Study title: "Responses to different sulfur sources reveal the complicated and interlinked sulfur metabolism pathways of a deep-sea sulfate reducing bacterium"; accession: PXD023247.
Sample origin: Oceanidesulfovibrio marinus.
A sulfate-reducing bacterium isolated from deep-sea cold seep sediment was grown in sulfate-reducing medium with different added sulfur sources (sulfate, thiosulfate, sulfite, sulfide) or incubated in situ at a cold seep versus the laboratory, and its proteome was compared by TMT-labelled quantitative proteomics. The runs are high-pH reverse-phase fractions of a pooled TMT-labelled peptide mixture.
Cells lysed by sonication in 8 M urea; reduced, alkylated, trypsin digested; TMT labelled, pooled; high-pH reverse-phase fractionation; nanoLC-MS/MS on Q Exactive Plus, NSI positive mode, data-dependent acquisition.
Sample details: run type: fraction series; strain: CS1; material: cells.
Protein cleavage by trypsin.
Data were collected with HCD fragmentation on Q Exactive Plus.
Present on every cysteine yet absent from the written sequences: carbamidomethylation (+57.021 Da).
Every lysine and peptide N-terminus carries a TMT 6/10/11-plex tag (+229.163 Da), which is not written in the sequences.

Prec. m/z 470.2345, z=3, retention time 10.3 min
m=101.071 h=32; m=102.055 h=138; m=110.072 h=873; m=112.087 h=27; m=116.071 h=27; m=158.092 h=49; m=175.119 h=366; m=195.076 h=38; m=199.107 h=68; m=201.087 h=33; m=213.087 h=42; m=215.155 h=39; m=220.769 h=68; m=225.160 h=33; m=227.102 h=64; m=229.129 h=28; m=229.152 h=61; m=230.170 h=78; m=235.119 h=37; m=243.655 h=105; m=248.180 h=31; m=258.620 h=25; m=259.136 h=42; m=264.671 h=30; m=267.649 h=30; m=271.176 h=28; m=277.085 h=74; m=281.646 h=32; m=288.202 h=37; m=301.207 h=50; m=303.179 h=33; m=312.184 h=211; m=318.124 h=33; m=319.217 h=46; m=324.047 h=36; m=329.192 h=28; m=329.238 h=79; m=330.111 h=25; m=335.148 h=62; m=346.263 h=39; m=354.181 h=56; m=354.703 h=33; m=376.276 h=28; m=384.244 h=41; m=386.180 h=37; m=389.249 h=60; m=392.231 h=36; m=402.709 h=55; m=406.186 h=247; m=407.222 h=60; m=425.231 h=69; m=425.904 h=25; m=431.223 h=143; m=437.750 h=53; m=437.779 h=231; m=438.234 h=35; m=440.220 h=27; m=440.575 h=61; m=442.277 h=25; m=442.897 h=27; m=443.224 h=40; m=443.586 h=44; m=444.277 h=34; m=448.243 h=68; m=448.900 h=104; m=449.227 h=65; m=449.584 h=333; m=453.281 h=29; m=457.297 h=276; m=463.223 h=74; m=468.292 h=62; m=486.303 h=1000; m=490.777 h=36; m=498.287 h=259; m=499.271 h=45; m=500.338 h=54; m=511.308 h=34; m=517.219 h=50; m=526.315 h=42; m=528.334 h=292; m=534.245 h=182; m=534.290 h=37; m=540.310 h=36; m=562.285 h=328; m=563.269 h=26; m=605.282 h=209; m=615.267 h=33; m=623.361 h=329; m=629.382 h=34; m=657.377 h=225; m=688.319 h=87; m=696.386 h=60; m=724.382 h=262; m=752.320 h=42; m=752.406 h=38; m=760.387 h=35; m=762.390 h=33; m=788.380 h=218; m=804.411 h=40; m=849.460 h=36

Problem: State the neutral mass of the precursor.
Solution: First m/z − 1.00728, then × 3: 1407.682 Da.

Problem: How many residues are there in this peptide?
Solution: Its length is 10 residues.

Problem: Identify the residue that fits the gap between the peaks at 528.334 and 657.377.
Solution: The peaks are 129.043 apart, matching glutamate (E) with residue mass 129.043.

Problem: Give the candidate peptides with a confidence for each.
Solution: VQAEM[+15.9949]AQACR
Posterior probability: 0.99

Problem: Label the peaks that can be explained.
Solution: [(175.119, "y1"), (335.148, "y2"), (406.186, "y3"), (534.245, "y4"), (605.282, "y5"), (752.320, "y6"), (329.238, "b1"), (457.297, "b2"), (528.334, "b3"), (657.377, "b4"), (804.411, "b5"), (158.092, "y1-NH3"), (318.124, "y2-NH3"), (517.219, "y4-NH3"), (688.319, "y6-CH4SO"), (511.308, "b3-NH3"), (500.338, "a3"), (629.382, "a4"), (448.900, "precursor-CH4SO^3"), (101.071, "immonium Q"), (102.055, "immonium E"), (112.087, "immonium R-NH3"), (230.170, "whole tag")]
Probably mixed in: AM[+15.9949]NPEHPTIR, charge 3, m/z 470.92; its peaks: y2 288.202, y3 389.249, b2 448.243, y4 486.303, b3 562.285, y5 623.361, y6 752.406, b5 788.380, y7 849.460